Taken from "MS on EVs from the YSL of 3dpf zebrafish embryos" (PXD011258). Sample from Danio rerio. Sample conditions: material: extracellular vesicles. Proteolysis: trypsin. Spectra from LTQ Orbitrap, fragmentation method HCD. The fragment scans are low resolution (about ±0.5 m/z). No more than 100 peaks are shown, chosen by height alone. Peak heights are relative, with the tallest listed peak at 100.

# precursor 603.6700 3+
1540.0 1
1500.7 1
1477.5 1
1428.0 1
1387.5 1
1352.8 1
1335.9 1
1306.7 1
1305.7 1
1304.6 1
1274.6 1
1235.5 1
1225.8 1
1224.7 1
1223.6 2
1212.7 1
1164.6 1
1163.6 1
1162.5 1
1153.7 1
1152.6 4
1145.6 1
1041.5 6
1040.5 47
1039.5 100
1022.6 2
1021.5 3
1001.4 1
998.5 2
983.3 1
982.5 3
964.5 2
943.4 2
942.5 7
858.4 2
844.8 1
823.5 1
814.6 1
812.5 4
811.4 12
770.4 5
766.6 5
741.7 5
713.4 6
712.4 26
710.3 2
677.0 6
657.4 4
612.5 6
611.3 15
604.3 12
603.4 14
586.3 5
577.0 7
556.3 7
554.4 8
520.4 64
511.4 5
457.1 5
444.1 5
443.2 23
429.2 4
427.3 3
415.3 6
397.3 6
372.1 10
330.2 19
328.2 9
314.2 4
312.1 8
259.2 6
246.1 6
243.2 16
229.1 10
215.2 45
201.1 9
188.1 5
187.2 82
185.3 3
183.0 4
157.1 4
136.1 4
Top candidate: TIIEEAIPMVTGPK[Carbamidomethyl]PR
Match probability: 65%
Neutral mass: 1807.988 Da
Ion assignments:
y4: 554.4
y5 +G: 611.3
y6 +T: 712.4
y7 +V: 811.4
y8 +M: 942.5
y9 +P: 1039.5
y9++: 520.4
y10 +I: 1152.6
y10++: 577.0
y11 +A: 1223.6
b2 +TI: 215.2
b3 +I: 328.2
b5 +EE: 586.3
b6 +A: 657.4
b7 +I: 770.4
b9 +PM: 998.5
y1-H2O: 157.1
y9-H2O: 1021.5
y9-H2O++: 511.4
a2: 187.2
y3++ or b4++: 229.1
y6 isotope: 713.4
y7 isotope: 812.5
y8 isotope: 943.4
y9-H2O isotope: 1022.6
y9 isotope: 1040.5
y10 isotope: 1153.7
y11 isotope: 1224.7